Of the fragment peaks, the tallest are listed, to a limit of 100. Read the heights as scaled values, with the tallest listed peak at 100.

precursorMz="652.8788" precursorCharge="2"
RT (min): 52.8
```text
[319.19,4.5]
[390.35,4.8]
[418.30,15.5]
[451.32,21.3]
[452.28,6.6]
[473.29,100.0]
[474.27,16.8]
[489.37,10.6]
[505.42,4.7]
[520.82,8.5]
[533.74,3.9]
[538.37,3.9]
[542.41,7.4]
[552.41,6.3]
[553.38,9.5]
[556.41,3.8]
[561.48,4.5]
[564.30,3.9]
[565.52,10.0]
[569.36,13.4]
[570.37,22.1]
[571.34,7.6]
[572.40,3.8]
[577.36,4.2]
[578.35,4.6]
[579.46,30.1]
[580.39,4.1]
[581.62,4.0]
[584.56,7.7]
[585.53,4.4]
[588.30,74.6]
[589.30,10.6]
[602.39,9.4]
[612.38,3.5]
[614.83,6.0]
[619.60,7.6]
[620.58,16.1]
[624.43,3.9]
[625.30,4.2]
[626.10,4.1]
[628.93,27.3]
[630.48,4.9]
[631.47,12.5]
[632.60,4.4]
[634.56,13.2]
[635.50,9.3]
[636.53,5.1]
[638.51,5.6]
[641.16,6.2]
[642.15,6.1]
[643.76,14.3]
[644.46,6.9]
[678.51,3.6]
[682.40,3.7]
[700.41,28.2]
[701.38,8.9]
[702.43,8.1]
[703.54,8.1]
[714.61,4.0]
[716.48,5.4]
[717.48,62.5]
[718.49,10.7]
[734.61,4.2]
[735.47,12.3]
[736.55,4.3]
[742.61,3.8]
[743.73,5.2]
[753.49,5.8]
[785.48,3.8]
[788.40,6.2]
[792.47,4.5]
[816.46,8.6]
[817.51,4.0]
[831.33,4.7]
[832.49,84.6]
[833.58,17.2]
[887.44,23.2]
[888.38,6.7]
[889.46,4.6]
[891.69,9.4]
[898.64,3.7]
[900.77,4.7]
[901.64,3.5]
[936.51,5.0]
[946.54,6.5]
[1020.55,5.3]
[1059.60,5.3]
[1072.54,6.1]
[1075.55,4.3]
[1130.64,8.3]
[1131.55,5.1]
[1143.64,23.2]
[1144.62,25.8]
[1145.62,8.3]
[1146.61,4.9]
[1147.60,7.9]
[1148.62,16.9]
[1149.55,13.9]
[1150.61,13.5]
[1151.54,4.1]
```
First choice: (tmtpro)-LALDN(deam)GGLAR
ID confidence: firm
Elemental formula: C50[13C]7H98N14[15N]2O18 | Precursor mass error: +0.8 ppm | Matched intensity: 44% | Organism: Homo sapiens | Measured neutral mass: 1303.743 Da | Order not shown by the fragments: none
Ions assigned: a1 (390.35); b1 (418.30); y5 (473.29); y5 M+1 (474.27); b2 (489.37); y6 (588.30); y6 M+1 (589.30); b3 (602.39); parent-H2O(2+) (643.76); b4 (717.48); b4 M+1 (718.49); y8 (816.46); y8 M+1 (817.51); b5 (832.49); b5 M+1 (833.58); y9 (887.44); y9 M+1 (888.38); b7 (946.54); b8 (1059.60); b9 (1130.64); b9 M+1 (1131.55)

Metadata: Organism(s): Homo sapiens. Sample details: material: retina (macular punch inferior to fovea); mixed in multiplex: post-mortem interval 12 h and 18 h, 7 donors; fraction: high pH fraction 21% acetonitrile. Protease used: trypsin. Mass spectrometer: Orbitrap Eclipse. Fragmentation method: CID. Fragments were measured at unit resolution, so match them within 0.5 m/z.